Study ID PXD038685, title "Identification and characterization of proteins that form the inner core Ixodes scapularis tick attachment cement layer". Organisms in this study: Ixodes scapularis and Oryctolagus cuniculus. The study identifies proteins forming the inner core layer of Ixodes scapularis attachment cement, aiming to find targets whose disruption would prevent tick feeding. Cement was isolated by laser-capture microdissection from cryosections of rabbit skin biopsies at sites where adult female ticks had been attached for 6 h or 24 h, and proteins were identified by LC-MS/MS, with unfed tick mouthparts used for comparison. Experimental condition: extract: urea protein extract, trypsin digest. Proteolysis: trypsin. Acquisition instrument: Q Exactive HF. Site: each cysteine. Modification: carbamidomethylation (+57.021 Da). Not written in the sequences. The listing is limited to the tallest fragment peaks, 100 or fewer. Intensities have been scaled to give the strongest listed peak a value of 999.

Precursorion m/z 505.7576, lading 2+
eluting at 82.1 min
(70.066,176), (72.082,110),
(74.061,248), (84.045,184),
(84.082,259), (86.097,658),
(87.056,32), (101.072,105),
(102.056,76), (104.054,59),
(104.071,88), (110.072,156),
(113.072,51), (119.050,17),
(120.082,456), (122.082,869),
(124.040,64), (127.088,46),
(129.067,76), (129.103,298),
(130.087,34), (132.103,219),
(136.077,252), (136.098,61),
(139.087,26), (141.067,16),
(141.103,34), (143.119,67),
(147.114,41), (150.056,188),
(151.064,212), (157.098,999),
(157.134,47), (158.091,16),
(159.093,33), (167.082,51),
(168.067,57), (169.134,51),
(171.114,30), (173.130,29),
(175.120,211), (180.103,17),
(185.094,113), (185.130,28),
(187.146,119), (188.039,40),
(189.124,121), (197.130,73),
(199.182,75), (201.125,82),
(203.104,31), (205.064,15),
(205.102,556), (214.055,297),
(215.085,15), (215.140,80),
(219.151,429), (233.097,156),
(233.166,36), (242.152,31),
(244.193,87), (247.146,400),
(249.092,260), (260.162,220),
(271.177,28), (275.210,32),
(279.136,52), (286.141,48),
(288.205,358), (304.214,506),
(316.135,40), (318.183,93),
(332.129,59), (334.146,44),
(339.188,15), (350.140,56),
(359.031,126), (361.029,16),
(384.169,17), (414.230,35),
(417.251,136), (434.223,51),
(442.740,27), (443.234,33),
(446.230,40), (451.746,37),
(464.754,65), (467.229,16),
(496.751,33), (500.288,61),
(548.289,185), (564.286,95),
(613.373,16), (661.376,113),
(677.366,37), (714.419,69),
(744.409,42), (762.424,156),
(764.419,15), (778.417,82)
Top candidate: TM(ox)TLMEIR [90%]; else TMTLM(ox)EIR [10%]
Too few site-determining ions to place the modification firmly.
Monoisotopic mass: 1009.4936 Da
Precursor error: +6.9 ppm
Share of listed intensity explained: 24%
Bond coverage: 6 of 7
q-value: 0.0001
Source protein: Putative vitellogenin-1 (A0A4D5RGV6)
Protein's organism: Ixodes scapularis
Annotation for the first candidate:
  86.097 imm. L/I
  288.205 y2
  249.092 b2
  74.061 a1
  175.120 y1
  548.289 y4
  84.045 imm. E-H2O
  762.424 y6
  417.251 y3
  661.376 y5
  185.094 b2-CH4SO
  102.056 imm. E
  104.054 imm. M
  332.129 b3-H2O
  350.140 b3
  286.141 b3-CH4SO
  744.409 y6-H2O
  446.230 y7-H2O++
  496.751 precursor-H2O++
  271.177 y2-NH3
  158.091 y1-NH3